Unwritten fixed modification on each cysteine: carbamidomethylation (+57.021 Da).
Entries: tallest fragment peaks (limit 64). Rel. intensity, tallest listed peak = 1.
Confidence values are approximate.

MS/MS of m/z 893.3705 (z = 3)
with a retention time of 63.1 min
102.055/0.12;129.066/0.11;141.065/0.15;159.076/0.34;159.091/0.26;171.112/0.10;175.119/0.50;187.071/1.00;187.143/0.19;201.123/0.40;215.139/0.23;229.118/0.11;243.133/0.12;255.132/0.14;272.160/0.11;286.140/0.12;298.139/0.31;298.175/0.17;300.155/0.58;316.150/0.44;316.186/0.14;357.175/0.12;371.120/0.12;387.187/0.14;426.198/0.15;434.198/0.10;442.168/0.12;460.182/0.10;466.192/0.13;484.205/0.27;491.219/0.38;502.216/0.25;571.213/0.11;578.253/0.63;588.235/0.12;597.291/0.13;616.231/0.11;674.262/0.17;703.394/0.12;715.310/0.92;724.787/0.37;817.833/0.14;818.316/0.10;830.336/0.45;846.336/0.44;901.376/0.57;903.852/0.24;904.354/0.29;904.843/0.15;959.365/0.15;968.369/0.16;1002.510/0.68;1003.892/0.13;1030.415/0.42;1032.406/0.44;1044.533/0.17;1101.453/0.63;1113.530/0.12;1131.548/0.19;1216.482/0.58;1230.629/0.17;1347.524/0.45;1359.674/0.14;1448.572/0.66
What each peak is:
  175.119 y1
  434.198 y4
  491.219 y5
  578.253 y6
  715.310 y7
  830.336 y8
  901.376 y9
  1030.415 y10
  1101.453 y11
  1216.482 y12
  1347.524 y13
  674.262 y13++
  1448.572 y14
  724.787 y14++
  817.833 y15++
  846.336 y16++
  903.852 y17++
  968.369 y18++
  1003.892 y19++
  1032.406 y20++
  187.071 b2
  300.155 b3
  387.187 b4
  502.216 b5
  959.365 y18-H2O++
  484.205 b5-H2O
  597.291 b6-H2O
  159.076 a2
  272.160 a3
  129.066 internal-GA
  171.112 internal-LG
  201.123 internal-LS
  215.139 internal-EL-CO
  229.118 internal-DL
  243.133 internal-EL
  286.140 internal-DLG
  298.139 internal-LSD-H2O
  316.150 internal-LSD
  357.175 internal-DLGA
  460.182 internal-DGWT
  102.055 E immonium
  159.091 W immonium
  904.354 y17++ iso1
Likeliest peptide: GELSDLGAEDGWTMDAEADHSGGSDR
Estimated probability: 99%
Modifications: none; From protein: A-kinase anchor protein 1, mitochondrial (AKAP1, Q92667); Measured neutral mass: 2677.090 Da

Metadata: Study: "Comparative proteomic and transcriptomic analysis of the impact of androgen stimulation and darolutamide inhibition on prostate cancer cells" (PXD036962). The material is from Homo sapiens. Sample details: strain: VCaP; material: prostate cancer cell line. The digesting enzyme was trypsin. Note that the data were acquired on Q Exactive Plus with HCD fragmentation.